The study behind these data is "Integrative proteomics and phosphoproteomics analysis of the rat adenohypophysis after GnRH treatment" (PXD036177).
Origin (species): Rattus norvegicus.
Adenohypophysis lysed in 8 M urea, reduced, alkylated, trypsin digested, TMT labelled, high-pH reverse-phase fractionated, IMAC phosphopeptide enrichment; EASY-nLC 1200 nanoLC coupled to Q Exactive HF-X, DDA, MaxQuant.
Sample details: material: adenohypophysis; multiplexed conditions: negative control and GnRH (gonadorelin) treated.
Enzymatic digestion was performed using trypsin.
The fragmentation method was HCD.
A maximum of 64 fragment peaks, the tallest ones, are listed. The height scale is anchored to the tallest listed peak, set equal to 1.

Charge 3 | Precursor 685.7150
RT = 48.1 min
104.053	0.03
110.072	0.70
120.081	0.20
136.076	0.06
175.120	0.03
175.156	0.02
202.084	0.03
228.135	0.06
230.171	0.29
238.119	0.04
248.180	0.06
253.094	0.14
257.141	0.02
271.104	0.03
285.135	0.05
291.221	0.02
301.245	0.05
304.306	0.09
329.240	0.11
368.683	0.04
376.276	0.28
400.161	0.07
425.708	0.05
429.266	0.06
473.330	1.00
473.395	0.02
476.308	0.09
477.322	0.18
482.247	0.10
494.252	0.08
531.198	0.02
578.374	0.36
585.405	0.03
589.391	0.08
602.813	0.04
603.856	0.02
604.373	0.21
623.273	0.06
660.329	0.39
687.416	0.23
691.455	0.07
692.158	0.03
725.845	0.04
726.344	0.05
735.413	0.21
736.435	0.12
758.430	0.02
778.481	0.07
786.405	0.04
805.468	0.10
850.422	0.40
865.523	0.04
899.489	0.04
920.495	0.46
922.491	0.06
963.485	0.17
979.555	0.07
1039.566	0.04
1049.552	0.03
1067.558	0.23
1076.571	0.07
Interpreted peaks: [(104.05, "imm(M)"), (230.17, "whole tag"), (376.28, "y1+"), (477.32, "y2+"), (578.37, "y3+"), (623.27, "b3+"), (691.46, "y4+"), (778.48, "y5+"), (786.41, "b5-CH4SO+"), (865.52, "y6+"), (899.49, "b6-CH4SO+"), (963.49, "b6+"), (979.56, "y7+"), (1076.57, "b7+")]
Top hit: (+229.16)-DMM(+15.99)LNIINSSITTK(+229.16)
Estimated confidence: 60%
Other contenders: (+229.16)-DM(+15.99)MLNIINSSITTK(+229.16) (40%)
Protein match: T-complex protein 1 subunit gamma (Cct3, Q6P502); Organism: Rattus norvegicus
Probable co-eluting peptide: (+229.16)-VFITDDFHDMMPK(+229.16)/3 at m/z 685.36, with y2+ 473.33, b2+ 476.31, b3+ 589.39, y3+ 604.37, y4+ 735.41, b5+ 805.47, b6+ 920.50, b7+ 1067.56